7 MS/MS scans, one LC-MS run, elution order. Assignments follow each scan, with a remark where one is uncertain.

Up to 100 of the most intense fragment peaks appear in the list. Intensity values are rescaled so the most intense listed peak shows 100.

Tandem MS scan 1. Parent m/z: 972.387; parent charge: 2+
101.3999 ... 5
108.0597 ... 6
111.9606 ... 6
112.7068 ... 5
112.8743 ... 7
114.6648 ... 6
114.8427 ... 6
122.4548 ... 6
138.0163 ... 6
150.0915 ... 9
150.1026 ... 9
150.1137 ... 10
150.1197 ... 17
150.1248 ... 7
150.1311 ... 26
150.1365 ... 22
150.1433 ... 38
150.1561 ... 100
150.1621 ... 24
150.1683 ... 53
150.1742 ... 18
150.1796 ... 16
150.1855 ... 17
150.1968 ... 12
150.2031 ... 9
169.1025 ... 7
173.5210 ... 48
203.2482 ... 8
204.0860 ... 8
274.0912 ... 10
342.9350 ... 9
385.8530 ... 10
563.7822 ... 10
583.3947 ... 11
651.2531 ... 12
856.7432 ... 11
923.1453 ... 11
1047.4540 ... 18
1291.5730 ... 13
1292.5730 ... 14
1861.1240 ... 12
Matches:
#1 GTSSC[Carbamidomethyl]C[Carbamidomethyl]PFPEAVSC[Carbamidomethyl]GDGR (60%)
Peak assignments:
  651.2531 y6
  1047.4540 y10
  1291.5730 y12
  1292.5730 y12 isotope

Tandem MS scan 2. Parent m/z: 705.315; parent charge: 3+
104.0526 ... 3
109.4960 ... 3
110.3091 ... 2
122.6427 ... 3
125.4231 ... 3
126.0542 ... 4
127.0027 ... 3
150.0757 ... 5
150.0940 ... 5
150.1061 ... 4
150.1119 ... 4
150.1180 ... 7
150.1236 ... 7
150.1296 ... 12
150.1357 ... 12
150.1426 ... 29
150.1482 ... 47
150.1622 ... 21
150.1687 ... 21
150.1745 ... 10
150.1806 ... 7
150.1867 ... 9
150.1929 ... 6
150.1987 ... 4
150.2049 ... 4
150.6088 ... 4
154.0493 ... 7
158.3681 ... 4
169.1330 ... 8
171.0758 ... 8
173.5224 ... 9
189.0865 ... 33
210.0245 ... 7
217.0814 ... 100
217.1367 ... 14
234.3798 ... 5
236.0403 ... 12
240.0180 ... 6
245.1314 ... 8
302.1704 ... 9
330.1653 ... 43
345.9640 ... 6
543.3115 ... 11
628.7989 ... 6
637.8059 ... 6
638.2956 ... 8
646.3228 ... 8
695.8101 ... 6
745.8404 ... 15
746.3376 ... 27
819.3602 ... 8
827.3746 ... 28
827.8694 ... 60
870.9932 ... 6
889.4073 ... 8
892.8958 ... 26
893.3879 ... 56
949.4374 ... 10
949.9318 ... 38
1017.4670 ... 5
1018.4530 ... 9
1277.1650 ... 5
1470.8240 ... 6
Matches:
#1 SEIMYTDEKQDQCGPLEK (99%)
Chemical formula: C88H140N22O34S2; Bond coverage: 9 of 17; Species: Equus caballus
Peak assignments:
  543.3115 y5
  646.3228 y6
  889.4073 y8
  1017.4670 y9
  637.8059 y11²⁺
  745.8404 y13²⁺
  827.3746 y14²⁺
  892.8958 y15²⁺
  949.4374 y16²⁺
  217.0814 b2
  330.1653 b3
  628.7989 y11-H2O²⁺
  189.0865 a2
  302.1704 a3
  104.0526 imm(M)

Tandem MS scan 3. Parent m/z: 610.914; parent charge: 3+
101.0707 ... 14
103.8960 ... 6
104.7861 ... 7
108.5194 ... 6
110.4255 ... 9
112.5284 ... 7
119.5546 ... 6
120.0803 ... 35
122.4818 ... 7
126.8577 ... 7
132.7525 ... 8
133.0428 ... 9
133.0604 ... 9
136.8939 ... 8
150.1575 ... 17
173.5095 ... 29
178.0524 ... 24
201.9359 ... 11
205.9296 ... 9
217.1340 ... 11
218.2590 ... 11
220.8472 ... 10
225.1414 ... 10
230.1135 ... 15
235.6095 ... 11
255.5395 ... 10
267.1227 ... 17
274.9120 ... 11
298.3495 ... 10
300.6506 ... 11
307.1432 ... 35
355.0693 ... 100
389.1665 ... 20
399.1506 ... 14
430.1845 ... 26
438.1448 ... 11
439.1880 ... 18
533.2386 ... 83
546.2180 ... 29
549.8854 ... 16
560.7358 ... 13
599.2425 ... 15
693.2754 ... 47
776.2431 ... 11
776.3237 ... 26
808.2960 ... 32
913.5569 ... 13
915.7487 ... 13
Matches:
#1 FPDGEFTTQDC[Carbamidomethyl]PEC[Carbamidomethyl]K (85%)
Chemical formula: C77H111N19O29S2; Bond coverage: 4 of 14; Species: Equus caballus
Peak assignments:
  307.1432 y2
  533.2386 y4
  267.1227 y4²⁺
  808.2960 y6
  546.2180 b5
  776.3237 b7-H2O
  217.1340 a2
  399.1506 internal-PDGE
  101.0707 imm(Q)
  120.0803 imm(F)
  133.0428 imm(C(cam))

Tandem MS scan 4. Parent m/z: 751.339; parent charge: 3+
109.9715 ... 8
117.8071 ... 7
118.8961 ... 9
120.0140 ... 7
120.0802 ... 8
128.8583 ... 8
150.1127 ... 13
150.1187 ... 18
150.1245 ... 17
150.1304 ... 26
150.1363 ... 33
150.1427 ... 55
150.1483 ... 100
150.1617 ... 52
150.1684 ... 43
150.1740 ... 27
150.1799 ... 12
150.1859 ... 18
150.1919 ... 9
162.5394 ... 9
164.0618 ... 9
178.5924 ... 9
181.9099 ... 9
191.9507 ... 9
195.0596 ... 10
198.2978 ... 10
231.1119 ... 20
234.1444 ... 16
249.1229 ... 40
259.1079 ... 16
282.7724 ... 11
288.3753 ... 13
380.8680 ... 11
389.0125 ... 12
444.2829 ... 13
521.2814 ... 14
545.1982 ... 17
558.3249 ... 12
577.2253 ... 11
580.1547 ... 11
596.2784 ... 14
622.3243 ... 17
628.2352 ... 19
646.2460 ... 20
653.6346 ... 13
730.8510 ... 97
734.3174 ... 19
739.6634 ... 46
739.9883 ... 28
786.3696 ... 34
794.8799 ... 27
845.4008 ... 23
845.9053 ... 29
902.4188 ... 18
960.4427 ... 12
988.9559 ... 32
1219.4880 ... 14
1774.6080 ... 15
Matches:
#1 EFGDNTQGC[Carbamidomethyl]TTAGAHFNPLSK (90%)
Chemical formula: C95H142N28O34S; Bond coverage: 9 of 20; Species: Equus caballus
Peak assignments:
  234.1444 y2
  444.2829 y4
  558.3249 y5
  521.2814 y10²⁺
  622.3243 y12²⁺
  730.8510 y14²⁺
  794.8799 y15²⁺
  845.4008 y16²⁺
  902.4188 y17²⁺
  786.3696 y15-NH3²⁺
  259.1079 b2-H2O
  545.1982 b5-H2O
  646.2460 b6-H2O
  249.1229 a2
  120.0802 imm(F)
  845.9053 y16²⁺ isotope

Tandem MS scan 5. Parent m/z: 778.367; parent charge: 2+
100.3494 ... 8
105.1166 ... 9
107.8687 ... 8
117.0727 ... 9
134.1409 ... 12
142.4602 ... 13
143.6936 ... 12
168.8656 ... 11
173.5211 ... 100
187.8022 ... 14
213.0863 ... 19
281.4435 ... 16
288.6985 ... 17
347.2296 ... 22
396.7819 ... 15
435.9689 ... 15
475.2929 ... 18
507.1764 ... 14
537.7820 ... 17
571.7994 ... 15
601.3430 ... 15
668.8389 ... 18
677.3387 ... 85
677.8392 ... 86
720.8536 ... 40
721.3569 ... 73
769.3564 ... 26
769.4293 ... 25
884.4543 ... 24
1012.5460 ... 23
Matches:
#1 DSPDEKDFFQSLK (99%)
Chemical formula: C69H102N16O25; Bond coverage: 7 of 12; Species: Equus caballus
Peak assignments:
  347.2296 y3
  475.2929 y4
  769.4293 y6
  884.4543 y7
  1012.5460 y8
  677.3387 y11²⁺
  720.8536 y12²⁺
  769.3564 precursor-H2O²⁺
  677.8392 y11²⁺ isotope

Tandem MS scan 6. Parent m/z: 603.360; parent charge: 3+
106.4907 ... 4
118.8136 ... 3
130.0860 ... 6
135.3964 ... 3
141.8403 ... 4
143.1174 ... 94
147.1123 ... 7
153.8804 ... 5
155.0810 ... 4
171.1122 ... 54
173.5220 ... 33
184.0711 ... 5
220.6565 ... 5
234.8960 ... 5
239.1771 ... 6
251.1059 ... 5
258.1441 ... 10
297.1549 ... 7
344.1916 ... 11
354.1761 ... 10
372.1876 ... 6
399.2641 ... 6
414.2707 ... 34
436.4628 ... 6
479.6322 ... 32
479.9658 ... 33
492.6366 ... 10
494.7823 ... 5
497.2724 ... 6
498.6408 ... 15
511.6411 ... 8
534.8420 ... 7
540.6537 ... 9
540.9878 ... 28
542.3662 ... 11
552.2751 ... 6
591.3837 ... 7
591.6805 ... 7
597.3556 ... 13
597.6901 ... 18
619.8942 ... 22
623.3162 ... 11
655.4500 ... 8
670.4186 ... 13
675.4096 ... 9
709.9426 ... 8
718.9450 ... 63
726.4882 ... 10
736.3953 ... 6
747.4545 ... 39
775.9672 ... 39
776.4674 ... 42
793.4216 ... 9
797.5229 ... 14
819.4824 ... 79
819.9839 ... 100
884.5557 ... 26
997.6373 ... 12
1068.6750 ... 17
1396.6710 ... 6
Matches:
#1 GLSGGPTGLAISAALKPAVK (99%)
Chemical formula: C81H142N22O24; Bond coverage: 16 of 19; Species: Equus caballus
Peak assignments:
  147.1123 y1
  414.2707 y4
  542.3662 y5
  655.4500 y6
  726.4882 y7
  797.5229 y8
  399.2641 y8²⁺
  884.5557 y9
  997.6373 y10
  1068.6750 y11
  534.8420 y11²⁺
  591.3837 y12²⁺
  619.8942 y13²⁺
  670.4186 y14²⁺
  718.9450 y15²⁺
  747.4545 y16²⁺
  775.9672 y17²⁺
  819.4824 y18²⁺
  171.1122 b2
  258.1441 b3
  372.1876 b5
  130.0860 y1-NH3
  709.9426 y15-H2O²⁺
  297.1549 b4-H2O
  354.1761 b5-H2O
  552.2751 b7-H2O
  793.4216 b10-H2O
  143.1174 a2
  344.1916 a5
  597.3556 precursor-H2O³⁺
  155.0810 internal-GP
  597.6901 precursor-H2O³⁺ isotope
  776.4674 y17²⁺ isotope
  819.9839 y18²⁺ isotope

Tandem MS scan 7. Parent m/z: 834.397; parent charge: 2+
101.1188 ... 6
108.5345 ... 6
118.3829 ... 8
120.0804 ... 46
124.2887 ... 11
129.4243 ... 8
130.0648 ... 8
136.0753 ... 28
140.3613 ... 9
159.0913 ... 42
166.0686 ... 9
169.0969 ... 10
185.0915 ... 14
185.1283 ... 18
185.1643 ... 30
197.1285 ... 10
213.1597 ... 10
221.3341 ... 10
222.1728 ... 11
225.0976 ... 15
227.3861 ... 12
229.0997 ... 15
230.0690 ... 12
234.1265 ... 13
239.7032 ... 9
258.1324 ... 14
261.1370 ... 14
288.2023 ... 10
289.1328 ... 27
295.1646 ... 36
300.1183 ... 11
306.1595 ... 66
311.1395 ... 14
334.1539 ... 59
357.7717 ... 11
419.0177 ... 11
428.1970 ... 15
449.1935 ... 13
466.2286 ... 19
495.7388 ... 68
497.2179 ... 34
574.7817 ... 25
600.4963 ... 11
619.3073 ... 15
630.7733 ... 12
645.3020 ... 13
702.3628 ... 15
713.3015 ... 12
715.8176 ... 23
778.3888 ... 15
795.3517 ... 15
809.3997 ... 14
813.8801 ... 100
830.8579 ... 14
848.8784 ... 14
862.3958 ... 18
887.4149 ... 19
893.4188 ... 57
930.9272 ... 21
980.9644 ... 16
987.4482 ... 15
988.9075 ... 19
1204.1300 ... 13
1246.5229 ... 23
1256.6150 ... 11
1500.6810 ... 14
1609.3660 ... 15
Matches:
#1 WFYIAGASHNPEYL (40%)
Peak assignments:
  295.1646 y2
  987.4482 y9
  334.1539 b2
  497.2179 b3
  809.3997 b7
  306.1595 a2
  120.0804 imm(F)
  136.0753 imm(Y)
  159.0913 imm(W)

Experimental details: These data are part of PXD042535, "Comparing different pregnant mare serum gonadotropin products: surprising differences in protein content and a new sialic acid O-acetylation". In terms of species, the sample is from Equus caballus. The sample: material: pregnant mare serum gonadotropin product; product: company C. Digestion of the proteins employed trypsin. Instrument for these spectra: Q Exactive.